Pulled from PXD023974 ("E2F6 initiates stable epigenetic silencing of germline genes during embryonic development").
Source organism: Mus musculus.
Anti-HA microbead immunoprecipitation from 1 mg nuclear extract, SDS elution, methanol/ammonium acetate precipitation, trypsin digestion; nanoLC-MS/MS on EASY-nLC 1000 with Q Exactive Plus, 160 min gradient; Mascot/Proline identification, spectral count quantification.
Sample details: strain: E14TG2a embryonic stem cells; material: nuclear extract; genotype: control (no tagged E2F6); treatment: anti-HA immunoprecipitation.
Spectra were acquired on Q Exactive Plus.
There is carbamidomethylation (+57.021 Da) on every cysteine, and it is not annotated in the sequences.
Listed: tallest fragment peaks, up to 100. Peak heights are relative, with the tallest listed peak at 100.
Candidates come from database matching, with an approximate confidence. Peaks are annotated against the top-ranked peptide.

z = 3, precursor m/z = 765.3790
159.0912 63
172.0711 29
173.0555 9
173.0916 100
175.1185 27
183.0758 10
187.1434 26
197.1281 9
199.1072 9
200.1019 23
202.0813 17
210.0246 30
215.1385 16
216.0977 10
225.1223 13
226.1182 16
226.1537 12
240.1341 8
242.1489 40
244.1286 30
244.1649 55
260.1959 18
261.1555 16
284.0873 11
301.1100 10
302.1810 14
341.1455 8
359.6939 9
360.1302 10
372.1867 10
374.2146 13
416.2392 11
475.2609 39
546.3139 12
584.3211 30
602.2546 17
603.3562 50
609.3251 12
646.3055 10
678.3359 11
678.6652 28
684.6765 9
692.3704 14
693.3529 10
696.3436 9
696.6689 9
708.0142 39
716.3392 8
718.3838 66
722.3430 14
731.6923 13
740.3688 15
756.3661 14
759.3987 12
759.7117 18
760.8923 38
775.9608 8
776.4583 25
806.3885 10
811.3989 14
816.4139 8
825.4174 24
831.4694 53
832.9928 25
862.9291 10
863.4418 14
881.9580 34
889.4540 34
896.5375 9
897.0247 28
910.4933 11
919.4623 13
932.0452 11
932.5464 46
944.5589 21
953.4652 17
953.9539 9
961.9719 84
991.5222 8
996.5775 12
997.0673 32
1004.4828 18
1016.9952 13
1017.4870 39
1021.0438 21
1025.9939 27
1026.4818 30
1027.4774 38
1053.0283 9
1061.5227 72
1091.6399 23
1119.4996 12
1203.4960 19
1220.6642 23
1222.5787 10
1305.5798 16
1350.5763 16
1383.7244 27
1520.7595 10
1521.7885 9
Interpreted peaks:
175.1185 → y1 +R
374.2146 → y3 +AQ
475.2609 → y4 +T
603.3562 → y5 +K
302.1810 → y5^2
718.3838 → y6 +D
359.6939 → y6^2
831.4694 → y7 +L
416.2392 → y7^2
944.5589 → y8 +L
546.3139 → y9^2 +F
1220.6642 → y10 +E
1383.7244 → y11 +Y
692.3704 → y11^2
760.8923 → y12^2 +H
825.4174 → y13^2 +E
881.9580 → y14^2 +L
961.9719 → y15^2 +C
1025.9939 → y16^2 +Q
1061.5227 → y17^2 +A
708.0142 → y17^3
731.6923 → y18^3 +A
173.0916 → b2 +TA
244.1286 → b3 +A
372.1867 → b4 +Q
1203.4960 → b10
602.2546 → b10^2
1350.5763 → b11 +F
816.4139 → y13-18^2
953.4652 → y15-17^2
1016.9952 → y16-18^2
1017.4870 → y16-17^2
226.1182 → b3-18
759.7117 → prec-17^3
200.1019 → int. AQ
261.1555 → int. FL
360.1302 → int. AQC
953.9539 → y15-17^2 M+1
1026.4818 → y16^2 M+1
Top candidate: TAAQCLEHYEFLLDKTAQR 0.99
Modified residues: only the fixed ones; Elemental formula: C100H156N28O32S; Precursor error: -0.4 ppm; Share of listed intensity explained: 51%; Bonds covered: 17 of 18; Source protein: Cell division cycle 5-like protein (Cdc5l, Q6A068); Measured neutral mass: 2293.115 Da; Stretches of unproven order: A17-Q18